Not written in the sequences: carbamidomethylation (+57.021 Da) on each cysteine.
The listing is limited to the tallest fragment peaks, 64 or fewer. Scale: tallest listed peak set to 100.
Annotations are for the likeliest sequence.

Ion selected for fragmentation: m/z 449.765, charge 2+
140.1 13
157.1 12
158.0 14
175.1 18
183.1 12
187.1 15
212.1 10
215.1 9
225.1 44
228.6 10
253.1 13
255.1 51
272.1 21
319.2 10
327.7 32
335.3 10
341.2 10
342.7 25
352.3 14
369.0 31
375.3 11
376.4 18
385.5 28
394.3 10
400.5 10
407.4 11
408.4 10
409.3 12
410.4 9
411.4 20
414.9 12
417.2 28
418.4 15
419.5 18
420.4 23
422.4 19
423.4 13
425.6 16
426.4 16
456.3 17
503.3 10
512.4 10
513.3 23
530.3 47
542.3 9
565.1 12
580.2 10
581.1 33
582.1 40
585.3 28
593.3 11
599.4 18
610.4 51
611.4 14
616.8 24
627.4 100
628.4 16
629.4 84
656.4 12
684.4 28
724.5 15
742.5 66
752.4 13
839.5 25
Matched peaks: [(157.1, "y(1)-H2O"), (175.1, "y(1)"), (253.1, "b(2)-NH3"), (272.1, "y(2)"), (341.2, "a(3)"), (352.3, "b(3)-NH3"), (456.3, "b(4)"), (513.3, "b(5)"), (530.3, "y(5)"), (610.4, "b(6)-NH3"), (627.4, "b(6)"), (628.4, "b(6) M+1"), (629.4, "y(6)"), (724.5, "b(7)"), (742.5, "y(7)")]
Leading candidate: RIVSGNPR [99%]
Share of listed intensity explained: 36%
Cleavages seen: 7 of 7
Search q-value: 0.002
Precursor neutral mass: 897.515 Da
Stretches of unproven order: none

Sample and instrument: The study's record names Mus musculus and Rattus norvegicus. The sample: material: brain membrane fraction; treatment: affinity purification with anti-NRX1-3; method: Orbitrap Elite, CID top10. Proteins were cut into peptides with trypsin. The spectra were recorded with CID fragmentation. Fragment masses are of low resolution, good to about 0.5 m/z.